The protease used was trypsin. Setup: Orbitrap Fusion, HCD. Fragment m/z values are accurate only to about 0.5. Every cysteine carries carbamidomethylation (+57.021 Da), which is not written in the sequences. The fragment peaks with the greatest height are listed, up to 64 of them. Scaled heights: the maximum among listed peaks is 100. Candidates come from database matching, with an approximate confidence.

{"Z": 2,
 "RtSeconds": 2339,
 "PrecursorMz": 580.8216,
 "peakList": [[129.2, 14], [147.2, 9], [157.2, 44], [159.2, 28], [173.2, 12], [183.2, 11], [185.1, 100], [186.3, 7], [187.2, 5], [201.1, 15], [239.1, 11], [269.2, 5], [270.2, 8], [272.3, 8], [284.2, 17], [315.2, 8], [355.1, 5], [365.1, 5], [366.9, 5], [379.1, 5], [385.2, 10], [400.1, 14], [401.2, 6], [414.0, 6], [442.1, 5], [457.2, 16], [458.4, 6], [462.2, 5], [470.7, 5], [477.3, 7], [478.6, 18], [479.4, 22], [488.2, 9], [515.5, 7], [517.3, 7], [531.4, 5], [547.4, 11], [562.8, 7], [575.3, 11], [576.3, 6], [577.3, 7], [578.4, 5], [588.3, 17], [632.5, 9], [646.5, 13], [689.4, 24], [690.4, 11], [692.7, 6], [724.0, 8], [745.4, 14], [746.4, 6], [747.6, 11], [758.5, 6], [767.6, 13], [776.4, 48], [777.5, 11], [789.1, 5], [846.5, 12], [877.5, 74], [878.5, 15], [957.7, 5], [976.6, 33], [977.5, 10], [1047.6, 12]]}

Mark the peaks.
147.2: y1 +K
457.2: y5
588.3: y6 +M
689.4: y7 +T
776.4: y8 +S
877.5: y9 +T
976.6: y10 +V
1047.6: y11 +A
185.1: b2 +IA
284.2: b3 +V
385.2: b4 +T
129.2: y1-H2O
758.5: y8-H2O
157.2: a2
458.4: y5 iso1
690.4: y7 iso1
777.5: y8 iso1
878.5: y9 iso1
977.5: y10 iso1

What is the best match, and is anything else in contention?
- IAVTSTMGPGVK - 99%

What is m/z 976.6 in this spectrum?
That peak, m/z 976.6, is y10: the last 10 residues (VTSTMGPGVK), charge 1+.

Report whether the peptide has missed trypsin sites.
No missed sites.

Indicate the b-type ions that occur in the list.
b2, b3 and b4.